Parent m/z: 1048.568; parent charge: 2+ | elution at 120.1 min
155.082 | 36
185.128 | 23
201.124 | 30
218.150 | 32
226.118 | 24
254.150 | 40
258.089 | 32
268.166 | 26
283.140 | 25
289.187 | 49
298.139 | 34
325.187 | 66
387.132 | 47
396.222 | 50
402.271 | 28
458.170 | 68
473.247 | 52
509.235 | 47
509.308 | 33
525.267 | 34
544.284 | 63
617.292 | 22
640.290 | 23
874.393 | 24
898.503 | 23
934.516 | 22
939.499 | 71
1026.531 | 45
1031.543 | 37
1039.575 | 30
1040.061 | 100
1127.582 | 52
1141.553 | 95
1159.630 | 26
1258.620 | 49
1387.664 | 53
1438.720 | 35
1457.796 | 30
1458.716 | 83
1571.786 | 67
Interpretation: QTAGPALNALKDEINSALAAK (good, 90%)
Peaks accounted for:
- p-NH3++, 1040.06
- int(PALN), 396.22
- y3, 289.19
- b6-NH3, 509.24
- y10, 1031.54
- y2, 218.15
- y2-NH3, 201.12
- y14, 1457.80
- y4, 402.27
- y11, 1159.63
- b3-H2O, 283.14
- int(AGP), 226.12
- y18++, 898.50

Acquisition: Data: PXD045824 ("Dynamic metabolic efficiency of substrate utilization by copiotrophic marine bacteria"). Species listed for the study: Alteromonas macleodii and Ruegeria pomeroyi DSS-3. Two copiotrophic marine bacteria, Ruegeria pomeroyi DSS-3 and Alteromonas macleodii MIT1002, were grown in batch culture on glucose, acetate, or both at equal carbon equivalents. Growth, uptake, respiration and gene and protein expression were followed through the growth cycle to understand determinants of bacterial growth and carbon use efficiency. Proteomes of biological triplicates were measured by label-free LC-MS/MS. Recorded for this sample: strain: DSS-3; material: cells; medium: acetate. Enzymatic digestion was performed using trypsin. The mass spectrometer was Orbitrap Fusion.